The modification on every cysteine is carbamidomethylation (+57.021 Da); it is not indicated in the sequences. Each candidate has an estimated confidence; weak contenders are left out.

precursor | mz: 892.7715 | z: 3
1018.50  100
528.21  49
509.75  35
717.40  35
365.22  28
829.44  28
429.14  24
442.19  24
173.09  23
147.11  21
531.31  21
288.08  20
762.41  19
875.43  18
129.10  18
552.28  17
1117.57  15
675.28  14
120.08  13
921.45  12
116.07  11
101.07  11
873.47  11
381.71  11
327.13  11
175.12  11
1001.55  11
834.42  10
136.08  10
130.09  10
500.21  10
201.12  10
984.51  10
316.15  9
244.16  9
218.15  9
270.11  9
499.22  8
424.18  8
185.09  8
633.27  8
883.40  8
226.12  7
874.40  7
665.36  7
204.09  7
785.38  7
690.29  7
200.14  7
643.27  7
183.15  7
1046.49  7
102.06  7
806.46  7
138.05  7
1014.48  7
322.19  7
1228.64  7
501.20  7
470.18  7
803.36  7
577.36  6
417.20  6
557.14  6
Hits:
- SDITDTGLAQSNNLQVPSSSEPSSLK selected as M+1 (high)
Formula: C110H183N31O46 | Explained intensity: 35% | Bonds covered: 12 of 25 | Protein match: Frizzled-6 (FZD6, O60353) | Protein positions: 656-681 | Taxon: Homo sapiens | Neutral mass: 2675.293 Da (M+1 peak)
Marked peaks:
m/z 101.07: imm. Q
m/z 102.06: imm. E
m/z 129.10: y1-H2O
m/z 130.09: y1-NH3
m/z 147.11: y1
m/z 316.15: b3
m/z 417.20: b4
m/z 509.75: y10^2
m/z 531.31: y5
m/z 633.27: b6
m/z 690.29: b7
m/z 803.36: b8
m/z 834.42: y8
m/z 874.40: b9
m/z 921.45: y9
m/z 984.51: y19-H2O^2
m/z 1018.50: y10
m/z 1117.57: y11

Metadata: The sample comes from Homo sapiens. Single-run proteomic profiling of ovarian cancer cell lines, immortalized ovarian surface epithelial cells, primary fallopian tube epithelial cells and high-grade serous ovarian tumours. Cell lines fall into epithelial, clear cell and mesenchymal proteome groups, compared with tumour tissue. Experimental condition: material: cell line; strain: PEO4. Cleavage enzyme: trypsin. Fragmentation method: HCD.